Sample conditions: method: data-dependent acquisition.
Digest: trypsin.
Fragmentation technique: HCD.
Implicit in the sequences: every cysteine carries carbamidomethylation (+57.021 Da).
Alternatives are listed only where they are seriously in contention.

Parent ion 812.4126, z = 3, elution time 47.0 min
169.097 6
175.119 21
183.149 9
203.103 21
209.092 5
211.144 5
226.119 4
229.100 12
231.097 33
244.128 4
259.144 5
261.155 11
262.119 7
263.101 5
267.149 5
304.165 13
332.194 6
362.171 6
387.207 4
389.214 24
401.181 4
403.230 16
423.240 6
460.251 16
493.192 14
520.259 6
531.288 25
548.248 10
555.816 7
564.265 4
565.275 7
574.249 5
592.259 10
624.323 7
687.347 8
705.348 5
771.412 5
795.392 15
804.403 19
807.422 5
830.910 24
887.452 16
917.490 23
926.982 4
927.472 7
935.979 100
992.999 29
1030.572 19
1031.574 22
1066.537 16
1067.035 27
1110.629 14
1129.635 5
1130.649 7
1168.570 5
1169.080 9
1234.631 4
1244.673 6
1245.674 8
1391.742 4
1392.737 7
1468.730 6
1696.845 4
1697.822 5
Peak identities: 175.119 = y1 +R, 403.230 = y3 +LD, 795.392 = y13²⁺, 830.910 = y14²⁺ +A, 887.452 = y15²⁺ +I, 935.979 = y16²⁺ +P, 992.999 = y17²⁺ +N, 1066.537 = y18²⁺ +F, 1168.570 = y20²⁺ +GF, 304.165 = b3 +VGF, 565.275 = b5 +FN, 926.982 = y16-H2O²⁺, 927.472 = y16-NH3²⁺, 548.248 = b5-NH3, 1067.035 = y18²⁺ isotope, 1169.080 = y20²⁺ isotope
Candidate: VGFFNPIASEK(+42.01)EEGTRLDLDR 0.70
Observed mass: 2434.216 Da